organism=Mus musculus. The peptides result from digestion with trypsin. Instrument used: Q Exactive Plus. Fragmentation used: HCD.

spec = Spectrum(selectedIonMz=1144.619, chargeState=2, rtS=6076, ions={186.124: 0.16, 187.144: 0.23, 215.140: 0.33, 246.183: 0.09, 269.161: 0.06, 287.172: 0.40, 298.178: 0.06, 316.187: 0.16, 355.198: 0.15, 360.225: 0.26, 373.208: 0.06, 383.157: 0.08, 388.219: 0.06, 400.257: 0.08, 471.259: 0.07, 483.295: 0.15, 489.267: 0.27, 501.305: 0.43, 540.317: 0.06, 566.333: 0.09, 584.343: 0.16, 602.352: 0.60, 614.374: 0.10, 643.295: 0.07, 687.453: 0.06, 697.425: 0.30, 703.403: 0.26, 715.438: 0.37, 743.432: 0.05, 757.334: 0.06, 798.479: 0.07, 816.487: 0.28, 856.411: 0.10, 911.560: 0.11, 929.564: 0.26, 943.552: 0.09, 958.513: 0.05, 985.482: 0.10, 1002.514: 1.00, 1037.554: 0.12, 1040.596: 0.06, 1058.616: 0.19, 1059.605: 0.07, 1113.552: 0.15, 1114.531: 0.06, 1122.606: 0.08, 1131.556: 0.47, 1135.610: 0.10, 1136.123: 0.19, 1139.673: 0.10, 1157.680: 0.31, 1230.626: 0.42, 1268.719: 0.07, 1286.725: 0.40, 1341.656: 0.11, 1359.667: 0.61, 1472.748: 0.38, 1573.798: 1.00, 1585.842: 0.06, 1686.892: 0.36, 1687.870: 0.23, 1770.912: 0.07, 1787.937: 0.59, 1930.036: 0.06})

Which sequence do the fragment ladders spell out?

Precursor: m/z 1144.619; charge: 2+; neutral mass: 2287.223 Da.

The y ladder begins at 19.018 (water plus a proton) and is read from the C-terminus:
y2 246.183: +227.165 = maybe K + V; order not shown
y3 360.225: +114.042 = N
y4 489.267: +129.042 = E
y6 703.403: +214.136 = maybe L/I + T; order not shown
y? 1002.514: +299.111 = a gap (residues unknown)
y? 1131.556: +129.042 = E
y? 1230.626: +99.070 = V
y? 1359.667: +129.041 = E
y? 1472.748: +113.081 = L/I
y? 1573.798: +101.050 = T
y? 1787.937: +214.139 = maybe L/I + T; order not shown
The gap from the last y ion to the whole peptide (MH+) is 500.29, which corresponds to a gap (residues unknown)

The b-ion series, read from the N-terminus, with a start of 1.007 (one proton):
b2 215.140: +214.133 = maybe L/I + T; order not shown
b3 316.187: +101.047 = T
b4 373.208: +57.021 = G
b5 501.305: +128.097 = K
b6 602.352: +101.047 = T
b7 715.438: +113.086 = L/I
b8 816.487: +101.049 = T
b9 929.564: +113.077 = L/I
b10 1058.616: +129.052 = E
b11 1157.680: +99.064 = V
b12 1286.725: +129.045 = E
b? 1585.842: +299.117 = a gap (residues unknown)
b? 1686.892: +101.050 = T

Joining the ladders at b 1686.892 and y 489.267: 113.08 = L/I

That gives [gap 214.133]TGKTLTLEVE[gap 299.117]TLEN[gap 227.165]; these steps do not settle the rest. Mass does not tell L from I, so L stands for either.

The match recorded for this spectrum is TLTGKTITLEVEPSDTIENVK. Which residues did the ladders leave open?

214.133: TL, 214.132 by calculation
299.117: PSD, 299.112 by calculation
227.165: VK, 227.163 by calculation
Its calculated mass is 2287.216 Da, and the precursor gives 2287.223.

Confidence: very strong, 99%
Fragment matches:
ion	m/z
internal GK	186.124
a2	187.144
b2	215.140
y2	246.183
internal TGK-H2O	269.161
internal TGK	287.172
b3-H2O	298.178
b3	316.187
b4-H2O	355.198
y3	360.225
b4	373.208
internal TGKT	388.219
internal LTGK	400.257
y4-H2O	471.259
b5-H2O	483.295
y4	489.267
b5	501.305
b6-H2O	584.343
b6	602.352
internal PSDTIE	643.295
b7-H2O	697.425
y6	703.403
b7	715.438
b8-H2O	798.479
b8	816.487
b9-H2O	911.560
b9	929.564
y17++	958.513
y9-NH3	985.482
y9	1002.514
y19++	1037.554
b10-H2O	1040.596
b10	1058.616
y10-H2O	1113.552
y10-NH3	1114.531
y10	1131.556
prec-H2O++	1135.610
b11-H2O	1139.673
b11	1157.680
y11	1230.626
b12-H2O	1268.719
b12	1286.725
y12-H2O	1341.656
y12	1359.667
y13	1472.748
y14	1573.798
b15	1585.842
b16	1686.892
y16-NH3	1770.912
y16	1787.937